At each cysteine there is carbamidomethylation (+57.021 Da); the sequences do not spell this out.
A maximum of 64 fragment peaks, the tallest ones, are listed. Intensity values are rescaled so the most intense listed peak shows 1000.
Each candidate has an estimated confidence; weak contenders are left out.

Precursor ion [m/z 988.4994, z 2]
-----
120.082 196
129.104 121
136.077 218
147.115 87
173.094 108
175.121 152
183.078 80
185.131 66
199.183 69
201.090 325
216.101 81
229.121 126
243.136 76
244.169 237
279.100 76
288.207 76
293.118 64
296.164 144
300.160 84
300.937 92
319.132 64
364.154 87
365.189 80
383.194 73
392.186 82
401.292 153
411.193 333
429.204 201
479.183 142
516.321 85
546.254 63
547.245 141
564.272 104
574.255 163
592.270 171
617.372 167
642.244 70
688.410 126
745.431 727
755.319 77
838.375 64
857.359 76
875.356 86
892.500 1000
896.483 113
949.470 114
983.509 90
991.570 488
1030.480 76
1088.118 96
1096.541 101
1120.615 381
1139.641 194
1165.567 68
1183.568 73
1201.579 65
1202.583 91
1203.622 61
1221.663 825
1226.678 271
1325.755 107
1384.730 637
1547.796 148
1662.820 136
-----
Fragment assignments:
175.121,y1+
288.207,y2+
401.292,y3+
516.321,y4+
617.372,y5+
688.410,y6+
745.431,y7+
892.500,y8+
991.570,y9+
1120.615,y10+
1221.663,y11+
1384.730,y12+
1547.796,y13+
1662.820,y14+
201.090,b2+
429.204,b4+
592.270,b5+
183.078,b2-H2O+
296.164,b3-H2O+
411.193,b4-H2O+
574.255,b5-H2O+
838.375,b7-H2O+
173.094,a2+
564.272,a5+
185.131,internal AL
229.121,internal LD
279.100,internal DY
300.160,internal ALD
392.186,internal LDY
120.082,immonium F
136.077,immonium Y
Ranking:
1. EALDYYTEVFGATDIIR [confident]
PTMs: none
Matched intensity: 70%
Bonds covered: 15 of 16
Source protein: Glyoxalase/bleomycin resistance/extradiol dioxygenase family protein (RAK27_04510, A0AAW9JRI6)

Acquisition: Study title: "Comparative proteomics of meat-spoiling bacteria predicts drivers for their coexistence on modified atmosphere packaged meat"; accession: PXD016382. The sample: material: bacterial cells; medium: meat simulation medium; time: exponential growth phase. The protease used was trypsin. Note that the data were acquired on Q Exactive HF-X with HCD fragmentation.